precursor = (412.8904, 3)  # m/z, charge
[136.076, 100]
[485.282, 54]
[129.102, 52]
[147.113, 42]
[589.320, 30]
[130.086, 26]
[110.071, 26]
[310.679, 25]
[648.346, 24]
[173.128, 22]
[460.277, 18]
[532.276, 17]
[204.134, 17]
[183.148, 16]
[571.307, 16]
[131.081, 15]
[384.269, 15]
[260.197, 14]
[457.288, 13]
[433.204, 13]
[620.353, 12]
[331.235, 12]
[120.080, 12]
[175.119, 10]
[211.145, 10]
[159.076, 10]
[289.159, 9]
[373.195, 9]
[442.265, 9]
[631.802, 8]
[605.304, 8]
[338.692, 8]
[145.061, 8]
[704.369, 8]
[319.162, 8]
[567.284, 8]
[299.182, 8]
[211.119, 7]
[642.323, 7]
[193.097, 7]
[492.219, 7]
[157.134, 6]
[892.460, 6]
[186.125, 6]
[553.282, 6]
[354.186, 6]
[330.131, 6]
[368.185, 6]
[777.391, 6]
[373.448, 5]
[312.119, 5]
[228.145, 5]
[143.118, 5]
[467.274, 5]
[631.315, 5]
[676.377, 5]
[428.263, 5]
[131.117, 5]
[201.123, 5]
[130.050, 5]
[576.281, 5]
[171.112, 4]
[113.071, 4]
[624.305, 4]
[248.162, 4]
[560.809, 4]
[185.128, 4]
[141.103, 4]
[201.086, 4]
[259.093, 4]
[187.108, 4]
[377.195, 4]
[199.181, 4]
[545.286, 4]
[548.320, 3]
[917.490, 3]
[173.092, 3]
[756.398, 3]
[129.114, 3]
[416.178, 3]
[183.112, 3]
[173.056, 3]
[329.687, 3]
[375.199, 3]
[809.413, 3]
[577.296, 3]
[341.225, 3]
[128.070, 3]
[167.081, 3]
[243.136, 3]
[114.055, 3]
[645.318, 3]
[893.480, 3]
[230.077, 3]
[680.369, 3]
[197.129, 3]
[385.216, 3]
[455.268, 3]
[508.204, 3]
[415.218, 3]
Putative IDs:
- ARLSGYEEALK - 99%
Mods: none | Elemental formula: C54H89N15O18 | Theoretical neutral mass: 1235.6510 Da | Matched intensity: 49% | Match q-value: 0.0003 | Order not fixed by the main ion series: A1-R2
Fragment assignments: y1 (147.113) | y2 (260.197) | y3 (331.235) | y4 (460.277) | y5 (589.320) | b2 (228.145) | b3 (341.225) | b4 (428.263) | b5 (485.282) | b6 (648.346) | b7 (777.391) | y1-18 (129.102) | y1-17 (130.086) | y4-18 (442.265) | y5-18 (571.307) | y6-17^2 (368.185) | b2-17 (211.119) | b5-18 (467.274) | b6-17 (631.315) | a5 (457.288) | a6 (620.353) | EEA-18 internal (312.119) | EEA internal (330.131) | Imm-R (129.114) | Imm-Y (136.076)

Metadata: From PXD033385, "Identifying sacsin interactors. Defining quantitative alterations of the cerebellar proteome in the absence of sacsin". Species listed for the study: Homo sapiens and Mus musculus. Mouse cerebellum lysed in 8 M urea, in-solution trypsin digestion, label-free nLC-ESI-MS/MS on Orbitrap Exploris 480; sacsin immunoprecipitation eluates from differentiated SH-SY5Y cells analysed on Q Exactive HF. Experimental condition: strain: C57BL/6; material: cerebellum; genotype: Sacs knockout; extract: whole tissue lysate (8 M urea); method: Orbitrap Exploris 480. The digest was prepared with trypsin. Method used for fragmentation: HCD.